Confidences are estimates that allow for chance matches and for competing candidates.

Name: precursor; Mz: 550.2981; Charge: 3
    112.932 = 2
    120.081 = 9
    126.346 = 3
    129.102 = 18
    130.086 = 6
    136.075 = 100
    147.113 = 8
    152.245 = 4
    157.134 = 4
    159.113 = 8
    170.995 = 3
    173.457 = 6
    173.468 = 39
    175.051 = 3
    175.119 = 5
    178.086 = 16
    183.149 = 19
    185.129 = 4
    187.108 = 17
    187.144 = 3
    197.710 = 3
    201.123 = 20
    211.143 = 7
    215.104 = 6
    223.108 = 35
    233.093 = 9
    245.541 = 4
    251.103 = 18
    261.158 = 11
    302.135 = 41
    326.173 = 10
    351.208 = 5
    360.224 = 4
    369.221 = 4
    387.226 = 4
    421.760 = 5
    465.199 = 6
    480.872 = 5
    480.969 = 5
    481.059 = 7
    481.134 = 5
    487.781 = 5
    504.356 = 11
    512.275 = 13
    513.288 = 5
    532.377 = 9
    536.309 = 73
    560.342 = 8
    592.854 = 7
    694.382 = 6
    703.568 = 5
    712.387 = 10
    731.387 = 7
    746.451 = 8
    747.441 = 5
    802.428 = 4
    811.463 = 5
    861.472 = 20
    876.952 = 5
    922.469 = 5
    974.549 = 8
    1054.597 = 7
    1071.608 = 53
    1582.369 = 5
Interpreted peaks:
ion	m/z
y1 +K	147.113
y2 +N	261.158
y3 +V	360.224
y5 +TV	560.342
y6 +K(+58.01)	746.451
y7 +D	861.472
y8 +L	974.549
y8++	487.781
y9 +P	1071.608
y9++	536.309
y10++ +I	592.854
b2 +YS	251.103
b4 +VD	465.199
y1-H2O	129.102
y1-NH3	130.086
y9-NH3	1054.597
b2-H2O	233.093
a2	223.108
internal SV-CO	159.113
internal IP-CO	183.149
internal SV	187.108
internal TV	201.123
internal IP	211.143
internal VD	215.104
internal DK(+58.01)	302.135
internal DIP	326.173
internal K(+58.01)TV	387.226
internal PLDK(+58.01)	512.275
internal PLDK(+58.01)TV	712.387
imm(Y)	136.075
Peptide call: YSVDIPLDK(+58.01)TVVNK [0.75]
Measured neutral mass: 1647.872 Da

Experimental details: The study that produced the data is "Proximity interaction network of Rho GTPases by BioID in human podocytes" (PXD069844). The analysed material came from Homo sapiens. The sample: material: immortalized podocytes, streptavidin pulldown. enzyme=trypsin. What were the spectra measured on? Orbitrap Fusion.